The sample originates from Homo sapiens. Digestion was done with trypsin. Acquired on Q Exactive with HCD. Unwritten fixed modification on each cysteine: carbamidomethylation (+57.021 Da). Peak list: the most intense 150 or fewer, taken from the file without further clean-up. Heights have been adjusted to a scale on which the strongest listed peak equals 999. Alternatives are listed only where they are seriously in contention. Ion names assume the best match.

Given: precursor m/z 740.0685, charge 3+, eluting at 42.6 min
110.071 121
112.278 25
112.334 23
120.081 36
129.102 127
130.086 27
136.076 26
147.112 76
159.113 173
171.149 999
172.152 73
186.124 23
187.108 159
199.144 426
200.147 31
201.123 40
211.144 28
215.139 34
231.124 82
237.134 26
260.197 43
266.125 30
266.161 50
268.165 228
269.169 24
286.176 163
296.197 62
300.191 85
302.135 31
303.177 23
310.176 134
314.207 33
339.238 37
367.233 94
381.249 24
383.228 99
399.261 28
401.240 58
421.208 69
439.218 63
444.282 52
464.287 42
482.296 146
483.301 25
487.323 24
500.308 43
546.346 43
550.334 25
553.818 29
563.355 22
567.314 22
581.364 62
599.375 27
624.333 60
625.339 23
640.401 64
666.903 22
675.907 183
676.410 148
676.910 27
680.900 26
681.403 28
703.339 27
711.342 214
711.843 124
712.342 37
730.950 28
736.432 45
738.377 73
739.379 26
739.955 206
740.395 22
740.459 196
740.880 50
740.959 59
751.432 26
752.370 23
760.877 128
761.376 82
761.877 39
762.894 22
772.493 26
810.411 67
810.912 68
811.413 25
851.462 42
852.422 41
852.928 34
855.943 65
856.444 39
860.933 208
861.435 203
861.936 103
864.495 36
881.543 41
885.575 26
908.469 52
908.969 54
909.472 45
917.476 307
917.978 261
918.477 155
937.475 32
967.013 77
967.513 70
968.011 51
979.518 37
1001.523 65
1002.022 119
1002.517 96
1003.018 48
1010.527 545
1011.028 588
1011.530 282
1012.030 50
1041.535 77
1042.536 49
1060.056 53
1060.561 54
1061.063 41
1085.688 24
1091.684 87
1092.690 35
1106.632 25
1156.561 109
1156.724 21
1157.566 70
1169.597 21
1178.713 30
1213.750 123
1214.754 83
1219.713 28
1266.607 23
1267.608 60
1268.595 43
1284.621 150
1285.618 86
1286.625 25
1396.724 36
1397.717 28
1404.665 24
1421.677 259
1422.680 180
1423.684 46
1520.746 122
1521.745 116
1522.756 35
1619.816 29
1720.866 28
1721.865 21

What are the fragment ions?
y1 147.112 | y2 310.176 | y3 439.218 | y4 567.314 | y5 624.333 | y6 738.377 | y7 851.462 | y8 1041.535 | y9 1156.561 | y10 1284.621 | y11 1421.677 | y11 2+ 711.342 | y12 1520.746 | y12 2+ 760.877 | y13 1619.816 | y13 2+ 810.411 | y14 1720.866 | y14 2+ 860.933 | y15 2+ 917.476 | y16 2+ 967.013 | y17 2+ 1010.527 | y18 2+ 1060.056 | b2 199.144 | b3 286.176 | b6 599.375 | y1-H2O 129.102 | y1-NH3 130.086 | y3-H2O 421.208 | y10-H2O 1266.607 | y11-NH3 1404.665 | y12-NH3 2+ 752.370 | y14-NH3 2+ 852.422 | y15-H2O 2+ 908.469 | y17-H2O 2+ 1001.523 | y17-NH3 2+ 1002.022 | b3-H2O 268.165 | b4-H2O 367.233 | b6-H2O 581.364 | a2 171.149 | internal-VS-CO 159.113 | internal-GK 186.124 | internal-VS 187.108 | internal-TV 201.123 | internal-LT 215.139 | internal-VH 237.134 | internal-HQ 266.125 | internal-VLT-H2O 296.197 | internal-SVL 300.191 | internal-VLT 314.207 | internal-VSVL 399.261 | internal-SVLT 401.240 | Imm-H 110.071 | Imm-Y 136.076 | a2 iso1 172.152 | b2 iso1 200.147 | b3-H2O iso1 269.169 | y5 iso1 625.339 | y11 2+ iso1 711.843 | y11 2+ iso2 712.342 | y6 iso1 739.379 | y12 2+ iso1 761.376 | y12 2+ iso2 761.877 | y13 2+ iso1 810.912 | y13 2+ iso2 811.413 | y14-NH3 2+ iso1 852.928 | y14 2+ iso1 861.435 | y14 2+ iso2 861.936 | y15-H2O 2+ iso1 908.969 | y15-H2O 2+ iso2 909.472 | y15 2+ iso1 917.978 | y15 2+ iso2 918.477 | y16 2+ iso1 967.513 | y16 2+ iso2 968.011 | y17-NH3 2+ iso1 1002.517 | y17-NH3 2+ iso2 1003.018 | y17 2+ iso1 1011.028 | y17 2+ iso2 1011.530 | y17 2+ iso3 1012.030 | y8 iso1 1042.536 | y18 2+ iso1 1060.561 | y18 2+ iso2 1061.063 | y9 iso1 1157.566 | y10 iso1 1285.618 | y10 iso2 1286.625 | y11 iso1 1422.680 | y11 iso2 1423.684 | y12 iso1 1521.745 | y12 iso2 1522.756 | y14 iso1 1721.865

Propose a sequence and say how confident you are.
VVSVLTVVHQDW[+3.9949]LNGKEYK
Probability: 90%